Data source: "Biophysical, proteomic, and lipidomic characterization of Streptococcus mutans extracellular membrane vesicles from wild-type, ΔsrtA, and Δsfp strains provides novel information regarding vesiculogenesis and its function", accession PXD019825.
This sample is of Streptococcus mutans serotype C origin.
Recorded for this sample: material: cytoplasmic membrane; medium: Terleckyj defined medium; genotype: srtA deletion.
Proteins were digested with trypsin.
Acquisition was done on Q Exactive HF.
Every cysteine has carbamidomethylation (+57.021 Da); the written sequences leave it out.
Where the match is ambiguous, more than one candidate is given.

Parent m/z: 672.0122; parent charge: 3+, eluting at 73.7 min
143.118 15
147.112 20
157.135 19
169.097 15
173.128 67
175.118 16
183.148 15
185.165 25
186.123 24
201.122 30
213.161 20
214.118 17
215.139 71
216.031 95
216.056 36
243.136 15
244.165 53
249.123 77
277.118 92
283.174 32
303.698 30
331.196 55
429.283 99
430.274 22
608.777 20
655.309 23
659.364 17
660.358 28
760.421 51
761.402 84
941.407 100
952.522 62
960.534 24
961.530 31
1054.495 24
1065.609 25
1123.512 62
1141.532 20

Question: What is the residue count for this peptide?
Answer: 19 residues long.

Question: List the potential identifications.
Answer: {"LDFAHANDGISLTTQVSPK": 0.99}

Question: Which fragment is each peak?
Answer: 147.11 = y1; 201.12 = a2; 244.17 = y2; 331.20 = y3; 430.27 = y4; 655.31 = b6; 659.36 = y6; 760.42 = y7; 941.41 = b9; 960.53 = y9; 1054.50 = b10; 1123.51 = b11-H2O; 1141.53 = b11